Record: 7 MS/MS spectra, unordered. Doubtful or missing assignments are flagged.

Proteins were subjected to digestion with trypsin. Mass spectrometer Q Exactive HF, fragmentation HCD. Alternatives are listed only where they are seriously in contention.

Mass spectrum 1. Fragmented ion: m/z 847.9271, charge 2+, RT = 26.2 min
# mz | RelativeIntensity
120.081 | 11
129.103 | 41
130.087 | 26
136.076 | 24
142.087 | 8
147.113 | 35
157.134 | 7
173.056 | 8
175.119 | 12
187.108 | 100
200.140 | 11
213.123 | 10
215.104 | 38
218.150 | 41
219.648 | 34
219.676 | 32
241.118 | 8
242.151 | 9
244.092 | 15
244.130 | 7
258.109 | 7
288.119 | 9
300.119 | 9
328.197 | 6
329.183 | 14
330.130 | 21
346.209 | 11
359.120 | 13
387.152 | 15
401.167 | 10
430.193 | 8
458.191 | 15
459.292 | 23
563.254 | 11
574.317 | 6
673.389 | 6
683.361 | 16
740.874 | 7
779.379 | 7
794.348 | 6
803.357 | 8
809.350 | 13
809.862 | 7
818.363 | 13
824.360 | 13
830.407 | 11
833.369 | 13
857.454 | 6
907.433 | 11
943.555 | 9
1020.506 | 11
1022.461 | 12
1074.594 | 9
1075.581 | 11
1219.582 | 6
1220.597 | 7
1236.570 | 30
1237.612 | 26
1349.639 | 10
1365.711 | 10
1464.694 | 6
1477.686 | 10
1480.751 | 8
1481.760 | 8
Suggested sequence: DVDAAFM(ox)NKVELQAK
Match probability: 0.60
Other possibilities: DVDAAYMNKVELQAK, probability 0.20
More than one sequence is compatible with the scan.
Matched peaks under the best match: 120.081 -> imm(F) | 129.103 -> y1-H2O | 130.087 -> y1-NH3 | 147.113 -> y1 | 187.108 -> a2 | 200.140 -> y2-H2O | 215.104 -> b2 | 218.150 -> y2 | 242.151 -> int(LQ) | 258.109 -> int(DAA) | 328.197 -> y3-H2O | 329.183 -> y3-NH3 | 330.130 -> b3 | 346.209 -> y3 | 401.167 -> b4 | 459.292 -> y4 | 683.361 -> y12++ | 740.874 -> y13++ | 1236.570 -> b11 | 1349.639 -> b12 | 1365.711 -> y12 | 1477.686 -> b13 | 1480.751 -> y13 | 1481.760 -> y13 13C

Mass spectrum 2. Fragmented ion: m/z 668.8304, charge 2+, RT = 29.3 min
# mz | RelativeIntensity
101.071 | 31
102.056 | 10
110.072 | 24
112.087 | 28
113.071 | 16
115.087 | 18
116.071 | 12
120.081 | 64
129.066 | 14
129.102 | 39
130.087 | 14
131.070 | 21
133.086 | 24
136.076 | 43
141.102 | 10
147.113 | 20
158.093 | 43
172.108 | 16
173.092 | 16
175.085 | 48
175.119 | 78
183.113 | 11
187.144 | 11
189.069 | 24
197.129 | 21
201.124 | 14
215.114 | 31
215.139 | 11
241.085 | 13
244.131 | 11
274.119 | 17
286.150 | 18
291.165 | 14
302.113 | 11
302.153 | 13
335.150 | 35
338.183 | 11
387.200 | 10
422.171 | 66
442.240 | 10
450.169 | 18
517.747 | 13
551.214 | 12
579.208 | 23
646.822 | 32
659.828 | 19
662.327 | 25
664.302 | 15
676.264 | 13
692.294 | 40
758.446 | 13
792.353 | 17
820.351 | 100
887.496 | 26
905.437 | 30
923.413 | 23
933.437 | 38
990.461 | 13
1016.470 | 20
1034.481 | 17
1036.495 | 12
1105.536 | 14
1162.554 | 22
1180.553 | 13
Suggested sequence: VTIFTVPEN(deam)C(cam)R
Match probability: 0.98
Other possibilities: none close
Monoisotopic mass: 1335.6493 Da; Backbone bonds with an ion: 6 of 10; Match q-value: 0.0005
Matched peaks: 102.056 -> imm(E) | 112.087 -> imm(R-NH3) | 120.081 -> imm(F) | 158.093 -> y1-NH3 | 175.119 -> y1 | 183.113 -> b2-H2O | 201.124 -> b2 | 335.150 -> y2 | 450.169 -> y3 | 579.208 -> y4 | 659.828 -> prec-H2O++ | 676.264 -> y5 | 758.446 -> b7 | 887.496 -> b8 | 1162.554 -> b10

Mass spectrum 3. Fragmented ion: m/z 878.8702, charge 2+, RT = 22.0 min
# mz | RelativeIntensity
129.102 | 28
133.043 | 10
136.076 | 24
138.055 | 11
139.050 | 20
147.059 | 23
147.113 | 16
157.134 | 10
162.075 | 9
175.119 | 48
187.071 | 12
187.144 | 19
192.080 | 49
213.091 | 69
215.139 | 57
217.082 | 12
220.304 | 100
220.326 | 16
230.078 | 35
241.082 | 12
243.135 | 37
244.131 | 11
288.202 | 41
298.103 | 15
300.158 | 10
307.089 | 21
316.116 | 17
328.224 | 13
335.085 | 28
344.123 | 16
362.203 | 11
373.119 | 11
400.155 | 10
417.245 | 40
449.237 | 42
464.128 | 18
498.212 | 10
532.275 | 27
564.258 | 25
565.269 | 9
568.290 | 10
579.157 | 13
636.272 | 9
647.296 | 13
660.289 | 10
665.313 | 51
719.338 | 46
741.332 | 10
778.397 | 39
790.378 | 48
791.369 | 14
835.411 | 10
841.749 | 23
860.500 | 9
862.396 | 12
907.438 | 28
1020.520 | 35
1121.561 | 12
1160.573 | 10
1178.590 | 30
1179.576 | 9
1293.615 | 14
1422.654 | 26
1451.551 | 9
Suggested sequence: C(pam)C(cam)EDGTLELTDSNTK
Match probability: 0.90
Other possibilities: none close
Monoisotopic mass: 1755.7291 Da; Backbone bonds with an ion: 12 of 14; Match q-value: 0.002
Matched peaks: 129.102 -> y1-H2O | 133.043 -> imm(C(cam)) | 147.059 -> a1 | 147.113 -> y1 | 307.089 -> a2 | 335.085 -> b2 | 362.203 -> y3 | 449.237 -> y4 | 464.128 -> b3 | 564.258 -> y5 | 579.157 -> b4 | 647.296 -> y6-H2O | 665.313 -> y6 | 778.397 -> y7 | 907.438 -> y8 | 1020.520 -> y9 | 1121.561 -> y10 | 1160.573 -> y11-H2O | 1178.590 -> y11 | 1293.615 -> y12 | 1422.654 -> y13

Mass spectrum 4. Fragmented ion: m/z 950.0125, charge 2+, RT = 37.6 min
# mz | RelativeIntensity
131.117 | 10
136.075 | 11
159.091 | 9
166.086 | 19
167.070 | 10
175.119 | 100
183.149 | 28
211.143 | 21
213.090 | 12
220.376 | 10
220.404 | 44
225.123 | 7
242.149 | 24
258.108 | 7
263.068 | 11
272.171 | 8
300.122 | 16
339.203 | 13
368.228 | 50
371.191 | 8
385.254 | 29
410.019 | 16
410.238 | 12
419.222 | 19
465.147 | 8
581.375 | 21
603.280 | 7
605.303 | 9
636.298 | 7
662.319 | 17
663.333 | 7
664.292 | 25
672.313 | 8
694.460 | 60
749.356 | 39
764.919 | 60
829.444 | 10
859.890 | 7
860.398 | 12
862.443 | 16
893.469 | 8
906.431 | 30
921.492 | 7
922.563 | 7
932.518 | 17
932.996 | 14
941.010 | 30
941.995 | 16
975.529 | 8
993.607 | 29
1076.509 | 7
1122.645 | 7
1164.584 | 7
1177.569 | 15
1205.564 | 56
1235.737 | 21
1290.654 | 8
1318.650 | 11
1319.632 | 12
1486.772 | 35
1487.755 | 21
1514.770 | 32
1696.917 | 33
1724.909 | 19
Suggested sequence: unassigned

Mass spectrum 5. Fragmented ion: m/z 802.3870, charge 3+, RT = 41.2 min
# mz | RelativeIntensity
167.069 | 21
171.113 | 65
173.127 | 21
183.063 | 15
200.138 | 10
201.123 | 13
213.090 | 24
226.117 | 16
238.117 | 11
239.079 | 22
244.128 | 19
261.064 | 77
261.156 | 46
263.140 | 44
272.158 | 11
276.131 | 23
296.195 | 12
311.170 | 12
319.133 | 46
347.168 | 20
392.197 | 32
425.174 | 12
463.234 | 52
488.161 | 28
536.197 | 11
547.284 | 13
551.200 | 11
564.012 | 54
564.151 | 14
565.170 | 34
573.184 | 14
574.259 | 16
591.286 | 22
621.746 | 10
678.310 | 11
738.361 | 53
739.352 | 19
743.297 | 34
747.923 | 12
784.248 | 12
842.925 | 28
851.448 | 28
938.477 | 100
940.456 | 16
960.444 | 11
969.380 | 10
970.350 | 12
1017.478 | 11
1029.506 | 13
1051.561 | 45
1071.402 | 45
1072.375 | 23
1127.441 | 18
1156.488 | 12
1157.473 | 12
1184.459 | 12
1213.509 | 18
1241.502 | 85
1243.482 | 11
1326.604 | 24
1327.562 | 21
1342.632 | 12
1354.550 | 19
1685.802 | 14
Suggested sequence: AVTGYNDPETGNIISLFQAMNK with a sodium ion in place of a proton (+21.982 Da) (unlocalised)
Match probability: 0.90
Other possibilities: none close
Matched peaks: 171.113 -> b2 | 173.127 -> int(VT-CO) | 201.123 -> int(VT) | 244.128 -> y2-NH3 | 261.156 -> y2 | 272.158 -> b3 | 311.170 -> b4-H2O | 392.197 -> y3 | 463.234 -> y4 | 574.259 -> y5-NH3 | 591.286 -> y5 | 738.361 -> y6 | 842.925 -> y15++ | 851.448 -> y7 | 938.477 -> y8 | 1051.561 -> y9 | 1213.509 -> a12 | 1241.502 -> b12

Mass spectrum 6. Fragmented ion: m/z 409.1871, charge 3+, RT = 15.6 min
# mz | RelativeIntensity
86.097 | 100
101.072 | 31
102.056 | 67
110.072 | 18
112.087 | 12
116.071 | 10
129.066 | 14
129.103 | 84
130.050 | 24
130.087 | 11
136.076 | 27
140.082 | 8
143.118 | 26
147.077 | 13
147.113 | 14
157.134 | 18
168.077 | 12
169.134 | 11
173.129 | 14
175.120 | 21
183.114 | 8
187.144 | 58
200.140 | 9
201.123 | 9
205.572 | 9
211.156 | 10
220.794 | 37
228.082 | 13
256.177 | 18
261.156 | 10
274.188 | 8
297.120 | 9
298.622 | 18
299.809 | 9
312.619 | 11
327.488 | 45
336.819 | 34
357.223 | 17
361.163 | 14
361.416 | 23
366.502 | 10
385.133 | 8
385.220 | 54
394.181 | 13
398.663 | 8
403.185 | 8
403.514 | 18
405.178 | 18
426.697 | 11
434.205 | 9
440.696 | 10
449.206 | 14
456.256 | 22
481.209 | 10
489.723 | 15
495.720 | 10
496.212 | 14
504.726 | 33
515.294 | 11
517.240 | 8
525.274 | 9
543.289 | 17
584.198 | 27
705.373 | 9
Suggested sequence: RVEASVEAQAQ with a calcium ion in place of two protons (+37.947 Da) (unlocalised)
Match probability: 0.90
Other possibilities: none close
Matched peaks: 101.072 -> imm(Q) | 102.056 -> imm(E) | 112.087 -> imm(R-NH3) | 129.066 -> y1-H2O | 130.050 -> y1-NH3 | 147.077 -> y1 | 256.177 -> b2 | 357.223 -> a3 | 385.220 -> b3 | 403.185 -> prec-H2O+++ | 403.514 -> prec-NH3+++ | 405.178 -> b7++ | 440.696 -> b8++ | 456.256 -> b4 | 495.720 -> b9-H2O++ | 496.212 -> b9-NH3++ | 504.726 -> b9++ | 515.294 -> a5 | 525.274 -> b5-H2O | 543.289 -> b5 | 584.198 -> y5

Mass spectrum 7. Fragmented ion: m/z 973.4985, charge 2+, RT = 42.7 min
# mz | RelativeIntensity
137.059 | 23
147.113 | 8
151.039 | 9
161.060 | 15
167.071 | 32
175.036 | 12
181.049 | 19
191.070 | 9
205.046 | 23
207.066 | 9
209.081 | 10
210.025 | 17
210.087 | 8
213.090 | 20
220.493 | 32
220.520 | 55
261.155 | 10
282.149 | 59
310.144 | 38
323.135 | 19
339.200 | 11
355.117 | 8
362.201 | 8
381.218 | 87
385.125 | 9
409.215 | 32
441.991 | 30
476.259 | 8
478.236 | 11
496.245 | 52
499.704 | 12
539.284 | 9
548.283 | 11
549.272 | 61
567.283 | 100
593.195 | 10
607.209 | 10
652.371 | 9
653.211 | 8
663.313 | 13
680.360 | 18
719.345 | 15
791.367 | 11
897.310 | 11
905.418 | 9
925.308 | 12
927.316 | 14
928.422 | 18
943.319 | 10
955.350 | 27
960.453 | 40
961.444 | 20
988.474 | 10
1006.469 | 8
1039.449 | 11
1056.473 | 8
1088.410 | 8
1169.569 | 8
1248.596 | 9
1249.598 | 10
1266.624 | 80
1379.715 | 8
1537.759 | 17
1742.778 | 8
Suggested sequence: no confident match